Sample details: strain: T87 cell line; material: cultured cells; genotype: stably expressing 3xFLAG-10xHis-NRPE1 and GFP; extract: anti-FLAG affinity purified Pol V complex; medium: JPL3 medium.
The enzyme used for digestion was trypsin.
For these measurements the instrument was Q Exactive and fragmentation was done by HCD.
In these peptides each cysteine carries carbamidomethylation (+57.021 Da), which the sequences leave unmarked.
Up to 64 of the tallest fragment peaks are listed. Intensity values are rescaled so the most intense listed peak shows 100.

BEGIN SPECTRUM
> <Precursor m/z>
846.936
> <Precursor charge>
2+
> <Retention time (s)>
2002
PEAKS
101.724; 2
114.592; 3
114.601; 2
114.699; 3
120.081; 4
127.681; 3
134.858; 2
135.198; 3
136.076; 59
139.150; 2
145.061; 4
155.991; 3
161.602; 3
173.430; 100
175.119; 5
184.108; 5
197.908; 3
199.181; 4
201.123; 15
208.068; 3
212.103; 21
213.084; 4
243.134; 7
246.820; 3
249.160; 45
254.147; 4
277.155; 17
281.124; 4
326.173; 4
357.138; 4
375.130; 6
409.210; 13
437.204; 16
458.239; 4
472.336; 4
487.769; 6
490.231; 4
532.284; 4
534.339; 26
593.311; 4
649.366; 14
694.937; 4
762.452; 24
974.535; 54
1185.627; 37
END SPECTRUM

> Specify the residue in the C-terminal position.
The residue is arginine (R).

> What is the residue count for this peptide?
The peptide has 15 residues.

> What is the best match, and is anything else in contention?
YLSGSPNPDLDLVFR, almost certain, 99%

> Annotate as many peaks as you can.
imm F 120.08
imm Y 136.08
int(SG) 145.06
y1 175.12
int(PN-CO) 184.11
int(LS) 201.12
int(PN) 212.10
a2 249.16
b2 277.16
int(PDL) 326.17
y8^2 487.77
b5-H2O 490.23
y4 534.34
y5 649.37
y6 762.45
y8 974.54
y10 1185.63

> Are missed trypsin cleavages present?
Zero.

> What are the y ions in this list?
y1, y4, y5, y6, y8 and y10.